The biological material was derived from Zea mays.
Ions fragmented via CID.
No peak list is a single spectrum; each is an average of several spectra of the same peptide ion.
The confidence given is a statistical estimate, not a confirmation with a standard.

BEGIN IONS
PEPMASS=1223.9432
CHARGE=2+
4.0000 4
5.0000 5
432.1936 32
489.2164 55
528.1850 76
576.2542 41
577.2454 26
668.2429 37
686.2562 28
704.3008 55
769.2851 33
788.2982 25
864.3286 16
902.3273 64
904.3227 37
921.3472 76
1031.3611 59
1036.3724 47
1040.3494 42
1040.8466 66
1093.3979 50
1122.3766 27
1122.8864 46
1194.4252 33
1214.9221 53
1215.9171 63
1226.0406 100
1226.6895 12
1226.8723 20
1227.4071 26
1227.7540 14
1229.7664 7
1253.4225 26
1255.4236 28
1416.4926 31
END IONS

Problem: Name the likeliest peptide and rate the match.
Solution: FGYC[Carbamidomethyl]GTTDEYC[Carbamidomethyl]GDGC[Carbamidomethyl]QSGPC[Carbamidomethyl]R [secure, 99%]

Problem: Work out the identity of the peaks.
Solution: 432.1936 -> y3 | 489.2164 -> y4 | 528.1850 -> b4 | 576.2542 -> y5 | 668.2429 -> b6-H2O | 686.2562 -> b6 | 704.3008 -> y6 | 769.2851 -> b7-H2O | 864.3286 -> y7 | 902.3273 -> b8 | 904.3227 -> y8-NH3 | 921.3472 -> y8 | 1031.3611 -> b9 | 1036.3724 -> y9 | 1040.3494 -> y18++ | 1040.8466 -> y18++ iso1 | 1093.3979 -> y10 | 1194.4252 -> b10 | 1214.9221 -> precursor-H2O++ | 1253.4225 -> y11 | 1416.4926 -> y12

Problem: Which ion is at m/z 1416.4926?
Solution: You are looking at y12 at m/z 1416.4926, which corresponds to the last 12 residues (YCGDGCQSGPCR), charge 1+.

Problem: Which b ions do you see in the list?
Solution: b4, b6, b8, b9 and b10.